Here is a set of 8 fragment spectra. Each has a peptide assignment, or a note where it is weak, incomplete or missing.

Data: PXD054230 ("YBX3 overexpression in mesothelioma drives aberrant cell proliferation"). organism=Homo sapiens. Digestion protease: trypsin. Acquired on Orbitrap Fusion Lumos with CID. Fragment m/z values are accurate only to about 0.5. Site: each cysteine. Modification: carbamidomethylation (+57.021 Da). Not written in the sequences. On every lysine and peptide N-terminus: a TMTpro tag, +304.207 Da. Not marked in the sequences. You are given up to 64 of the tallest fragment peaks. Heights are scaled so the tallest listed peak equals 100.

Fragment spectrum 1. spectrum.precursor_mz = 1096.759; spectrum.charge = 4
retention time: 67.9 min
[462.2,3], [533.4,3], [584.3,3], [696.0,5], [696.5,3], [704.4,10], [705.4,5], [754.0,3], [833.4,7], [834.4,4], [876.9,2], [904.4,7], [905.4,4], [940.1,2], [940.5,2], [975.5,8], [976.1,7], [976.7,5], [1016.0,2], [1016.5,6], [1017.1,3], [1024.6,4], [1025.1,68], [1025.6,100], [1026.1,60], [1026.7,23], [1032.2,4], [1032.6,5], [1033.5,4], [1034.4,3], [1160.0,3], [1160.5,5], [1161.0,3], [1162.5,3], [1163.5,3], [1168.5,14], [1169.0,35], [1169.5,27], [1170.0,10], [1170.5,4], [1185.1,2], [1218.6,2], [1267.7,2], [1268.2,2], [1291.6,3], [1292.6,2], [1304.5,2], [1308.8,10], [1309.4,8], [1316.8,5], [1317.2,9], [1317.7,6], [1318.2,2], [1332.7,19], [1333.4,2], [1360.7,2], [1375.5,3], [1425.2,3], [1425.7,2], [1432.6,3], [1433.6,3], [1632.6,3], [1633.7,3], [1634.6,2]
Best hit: AKQEPEVN[Deamidated]GGSGDAVPSGNEVSENMEEEAENQAESR
Certainty: 0.70
Explained peaks: 1025.1 -> b15^2 | 1168.5 -> y21^2 | 704.4 -> y6 | 904.4 -> y8 | 705.4 -> y6 M+1 | 1316.8 -> b21^2 | 696.0 -> b7^2 | 905.4 -> y8 M+1 | 1162.5 -> y10 | 462.2 -> y4 | 533.4 -> b4^2 | 940.1 -> b13^2

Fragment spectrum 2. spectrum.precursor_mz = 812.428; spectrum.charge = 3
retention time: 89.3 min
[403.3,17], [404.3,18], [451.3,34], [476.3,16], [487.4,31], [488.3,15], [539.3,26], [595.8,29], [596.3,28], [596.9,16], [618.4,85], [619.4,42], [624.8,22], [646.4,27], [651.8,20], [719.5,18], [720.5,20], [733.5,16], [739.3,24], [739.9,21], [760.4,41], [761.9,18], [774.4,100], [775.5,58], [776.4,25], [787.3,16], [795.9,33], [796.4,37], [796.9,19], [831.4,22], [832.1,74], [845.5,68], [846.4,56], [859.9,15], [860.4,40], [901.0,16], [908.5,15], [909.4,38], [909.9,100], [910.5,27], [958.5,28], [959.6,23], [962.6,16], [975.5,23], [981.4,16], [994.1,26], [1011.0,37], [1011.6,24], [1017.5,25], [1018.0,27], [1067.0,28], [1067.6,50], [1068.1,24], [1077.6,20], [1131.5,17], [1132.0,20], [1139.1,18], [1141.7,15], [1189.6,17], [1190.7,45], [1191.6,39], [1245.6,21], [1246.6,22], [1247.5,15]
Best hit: VIESTQDLGN[Deamidated]DLAGVMALQR
Certainty: 0.85
PTMs: deamidation on N10; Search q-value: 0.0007
Explained peaks: 909.9 -> b15^2 | 774.4 -> y7 | 618.4 -> y5 | 845.5 -> y8 | 775.5 -> y7 M+1 | 1067.6 -> b18^2 | 1190.7 -> b8 | 619.4 -> y5 M+1 | 1191.6 -> b8 M+1 | 1011.0 -> b17^2 | 795.9 -> b12^2 | 487.4 -> y4 | 958.5 -> y9 | 646.4 -> b3 | 739.3 -> b11^2 | 831.4 -> b13^2 | 1245.6 -> y12 | 1077.6 -> b7 | 404.3 -> b1 | 962.6 -> b6 | 733.5 -> b4 | 859.9 -> b14^2

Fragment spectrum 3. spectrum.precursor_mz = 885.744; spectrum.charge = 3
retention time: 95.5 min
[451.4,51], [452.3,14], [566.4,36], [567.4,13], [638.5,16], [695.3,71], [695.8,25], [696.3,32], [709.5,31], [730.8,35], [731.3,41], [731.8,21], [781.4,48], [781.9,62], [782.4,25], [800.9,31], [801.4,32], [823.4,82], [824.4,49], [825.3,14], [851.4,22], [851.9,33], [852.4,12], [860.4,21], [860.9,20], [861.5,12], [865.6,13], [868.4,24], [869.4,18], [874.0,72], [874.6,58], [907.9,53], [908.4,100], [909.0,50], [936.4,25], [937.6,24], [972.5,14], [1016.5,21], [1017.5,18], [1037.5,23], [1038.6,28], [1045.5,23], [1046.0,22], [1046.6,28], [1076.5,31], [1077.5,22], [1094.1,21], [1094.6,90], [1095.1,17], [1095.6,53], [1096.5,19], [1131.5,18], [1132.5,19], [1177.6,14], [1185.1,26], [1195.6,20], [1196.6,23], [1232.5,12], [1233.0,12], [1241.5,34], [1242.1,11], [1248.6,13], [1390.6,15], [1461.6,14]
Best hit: N[Deamidated]AFACFDEEATGTIQEDYLR
Certainty: 0.95
PTMs: deamidation on N1; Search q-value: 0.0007
Explained peaks: 1094.6 -> y9 | 823.4 -> y6 | 695.3 -> y5 | 907.9 -> b14-H2O^2 | 451.4 -> y3 | 824.4 -> y6 M+1 | 781.4 -> b11^2 | 731.3 -> b10^2 | 566.4 -> y4 | 1241.5 -> b19^2 | 709.5 -> b4 | 800.9 -> b12-H2O^2 | 936.4 -> y7 | 1045.5 -> b16^2 | 1037.5 -> y8 | 851.4 -> b13-H2O^2 or b5-H2O | 860.4 -> b13^2 | 1094.1 -> b17-H2O^2 | 1016.5 -> b6 | 1195.6 -> y10 | 1131.5 -> b7 | 638.5 -> b3 | 452.3 -> y3 M+1 | 567.4 -> y4 M+1

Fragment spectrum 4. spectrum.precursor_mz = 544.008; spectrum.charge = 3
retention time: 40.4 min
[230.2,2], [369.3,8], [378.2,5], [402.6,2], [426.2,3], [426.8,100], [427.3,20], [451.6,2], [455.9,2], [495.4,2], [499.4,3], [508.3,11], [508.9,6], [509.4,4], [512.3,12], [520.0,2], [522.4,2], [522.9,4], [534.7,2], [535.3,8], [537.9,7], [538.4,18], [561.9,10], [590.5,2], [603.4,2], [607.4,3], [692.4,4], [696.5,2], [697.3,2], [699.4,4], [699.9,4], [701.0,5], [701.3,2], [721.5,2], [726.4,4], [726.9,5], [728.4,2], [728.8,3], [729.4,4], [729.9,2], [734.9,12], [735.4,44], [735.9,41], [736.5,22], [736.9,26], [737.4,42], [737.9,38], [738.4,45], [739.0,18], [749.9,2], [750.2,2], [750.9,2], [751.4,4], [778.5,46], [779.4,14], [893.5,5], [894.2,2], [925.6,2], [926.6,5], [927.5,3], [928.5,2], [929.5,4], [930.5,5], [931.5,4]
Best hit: KN[Deamidated]GNVGK
Certainty: 0.95
PTMs: deamidation on N2; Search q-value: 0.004
Explained peaks: 426.8 -> b2^2 | 778.5 -> y5 | 737.4 -> b1 | 779.4 -> y5 M+1 | 512.3 -> b4^2 | 508.3 -> y2 | 561.9 -> b5^2 | 369.3 -> b1^2 | 893.5 -> y6 | 607.4 -> y3 | 721.5 -> y4

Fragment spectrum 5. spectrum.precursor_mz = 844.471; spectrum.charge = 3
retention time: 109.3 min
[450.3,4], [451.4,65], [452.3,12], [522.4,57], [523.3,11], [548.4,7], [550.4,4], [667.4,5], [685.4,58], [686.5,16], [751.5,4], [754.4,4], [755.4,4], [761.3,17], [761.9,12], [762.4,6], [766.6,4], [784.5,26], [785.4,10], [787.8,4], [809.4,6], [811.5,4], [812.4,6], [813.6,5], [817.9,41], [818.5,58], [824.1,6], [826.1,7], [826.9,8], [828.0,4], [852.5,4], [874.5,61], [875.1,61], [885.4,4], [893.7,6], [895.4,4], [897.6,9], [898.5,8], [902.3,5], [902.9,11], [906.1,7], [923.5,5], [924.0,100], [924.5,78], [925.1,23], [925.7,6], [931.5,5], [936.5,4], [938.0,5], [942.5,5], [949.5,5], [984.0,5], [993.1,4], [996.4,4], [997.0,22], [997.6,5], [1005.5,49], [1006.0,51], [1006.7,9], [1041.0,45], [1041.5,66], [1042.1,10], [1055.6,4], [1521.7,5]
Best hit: FWITN[Deamidated]GPDADVLIVYAK
Certainty: 0.90
PTMs: deamidation on N5; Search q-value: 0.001
Explained peaks: 924.0 -> b14^2 | 1041.5 -> b16^2 | 451.4 -> y1 | 874.5 -> b13^2 | 685.4 -> y3 | 522.4 -> y2 | 1005.5 -> b15^2 | 817.9 -> b12^2 | 784.5 -> y4 | 761.3 -> b11^2 | 686.5 -> y3 M+1 | 523.3 -> y2 M+1 | 785.4 -> y4 M+1 | 897.6 -> y5 | 949.5 -> b5-H2O | 667.4 -> y3-H2O | 1521.7 -> b11 | 766.6 -> y4-H2O | 852.5 -> b4 | 754.4 -> y11^2 | 751.5 -> b3

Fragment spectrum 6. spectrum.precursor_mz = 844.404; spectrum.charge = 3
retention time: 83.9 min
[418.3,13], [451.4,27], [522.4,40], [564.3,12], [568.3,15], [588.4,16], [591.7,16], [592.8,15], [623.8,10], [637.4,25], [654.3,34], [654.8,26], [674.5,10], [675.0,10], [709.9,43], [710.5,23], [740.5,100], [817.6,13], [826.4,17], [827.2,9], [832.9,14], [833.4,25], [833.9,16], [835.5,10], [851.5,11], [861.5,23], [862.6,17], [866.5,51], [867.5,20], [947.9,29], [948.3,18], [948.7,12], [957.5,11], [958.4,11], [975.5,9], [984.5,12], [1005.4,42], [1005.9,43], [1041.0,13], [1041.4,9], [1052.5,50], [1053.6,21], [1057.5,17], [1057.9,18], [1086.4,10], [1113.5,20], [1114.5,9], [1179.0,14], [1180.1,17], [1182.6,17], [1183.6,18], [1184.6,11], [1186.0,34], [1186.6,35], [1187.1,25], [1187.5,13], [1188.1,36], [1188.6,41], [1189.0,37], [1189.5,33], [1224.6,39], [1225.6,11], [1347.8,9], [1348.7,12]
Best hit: LGIYDADGDGDFDVDDAK plus a sodium ion in place of a proton (+21.982 Da), site not determined
Certainty: 0.90
Explained peaks: 740.5 -> y11^2 | 866.5 -> b5 | 1052.5 -> b7 | 709.9 -> b11^2 | 1005.9 -> b16^2 | 522.4 -> y2 | 1224.6 -> b9 | 654.3 -> y9^2 | 947.9 -> b15^2 | 451.4 -> y1 | 833.4 -> y13^2 or y5-H2O | 637.4 -> y3 | 1053.6 -> b7 M+1 | 1113.5 -> y7 | 867.5 -> b5 M+1 | 1057.5 -> y17^2 | 588.4 -> b3 | 1041.0 -> b17^2 | 418.3 -> b1 | 1225.6 -> b9 M+1 | 851.5 -> y5 | 1114.5 -> y7 M+1

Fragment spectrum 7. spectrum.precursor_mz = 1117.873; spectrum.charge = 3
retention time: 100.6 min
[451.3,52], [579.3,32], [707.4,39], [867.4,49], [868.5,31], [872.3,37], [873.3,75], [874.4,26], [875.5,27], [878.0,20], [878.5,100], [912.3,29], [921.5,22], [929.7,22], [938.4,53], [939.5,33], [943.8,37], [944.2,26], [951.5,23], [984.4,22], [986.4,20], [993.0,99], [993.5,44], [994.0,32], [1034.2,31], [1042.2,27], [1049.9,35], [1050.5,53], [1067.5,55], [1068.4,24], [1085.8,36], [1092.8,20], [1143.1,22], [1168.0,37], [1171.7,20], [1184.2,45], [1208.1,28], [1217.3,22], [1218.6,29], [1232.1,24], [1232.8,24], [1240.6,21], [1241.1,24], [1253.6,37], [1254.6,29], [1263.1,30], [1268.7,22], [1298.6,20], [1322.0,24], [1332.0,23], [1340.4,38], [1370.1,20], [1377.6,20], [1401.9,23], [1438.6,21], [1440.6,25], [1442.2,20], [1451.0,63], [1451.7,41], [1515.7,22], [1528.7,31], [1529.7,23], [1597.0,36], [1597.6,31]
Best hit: EEGYTDPAMAAQDAMVLWEACQQK as its M+1 isotope
Certainty: 0.80
Other possibilities: EEGYTDPAMAAQ[Deamidated]DAMVLWEACQQK, 0.20
Either deamidation, or the instrument picked a heavier isotope.
Explained peaks for the leading candidate: 993.0 -> b16^2 | 1451.0 -> b23^2 | 1067.5 -> y6 | 938.4 -> y5 | 451.3 -> y1 | 867.4 -> y4 | 707.4 -> y3 | 943.8 -> b15^2 | 1253.6 -> y7 | 1597.0 -> y10 | 1049.9 -> b17^2 | 939.5 -> y5 M+1 | 579.3 -> y2 | 868.5 -> y4 M+1 | 1254.6 -> y7 M+1 | 1440.6 -> b11 | 1068.4 -> y6 M+1 | 921.5 -> y5-NH3 | 1377.6 -> b22-H2O^2 | 878.0 -> b14^2 | 1092.8 -> y16^2 | 1298.6 -> b9

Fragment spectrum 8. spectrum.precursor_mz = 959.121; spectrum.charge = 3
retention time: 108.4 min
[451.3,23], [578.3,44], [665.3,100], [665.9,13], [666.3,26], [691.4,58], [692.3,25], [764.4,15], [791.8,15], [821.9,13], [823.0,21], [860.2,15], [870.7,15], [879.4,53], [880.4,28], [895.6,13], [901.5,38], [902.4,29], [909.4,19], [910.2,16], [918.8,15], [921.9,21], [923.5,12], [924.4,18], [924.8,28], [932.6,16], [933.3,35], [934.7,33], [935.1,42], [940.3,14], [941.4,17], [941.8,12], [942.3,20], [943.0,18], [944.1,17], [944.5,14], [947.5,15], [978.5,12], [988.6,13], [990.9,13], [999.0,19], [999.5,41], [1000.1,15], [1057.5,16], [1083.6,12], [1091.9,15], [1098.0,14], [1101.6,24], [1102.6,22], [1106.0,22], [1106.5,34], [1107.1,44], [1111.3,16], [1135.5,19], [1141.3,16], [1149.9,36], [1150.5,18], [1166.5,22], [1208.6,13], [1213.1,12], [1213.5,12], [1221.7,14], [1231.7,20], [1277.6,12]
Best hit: ASDLPLSIECFMNDVDVSGTMNR
Certainty: 0.90
PTMs: only the fixed ones; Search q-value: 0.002
Explained peaks: 665.3 -> y6 | 691.4 -> b4 | 879.4 -> y8 | 578.3 -> y5 or b3 | 901.5 -> b6 | 1149.9 -> b18^2 or y20^2 | 1106.5 -> b17^2 | 880.4 -> y8 M+1 | 692.3 -> b4 M+1 | 1101.6 -> b8 | 999.0 -> b15^2 | 764.4 -> y7 | 944.5 -> y16^2 | 988.6 -> b7 | 978.5 -> y9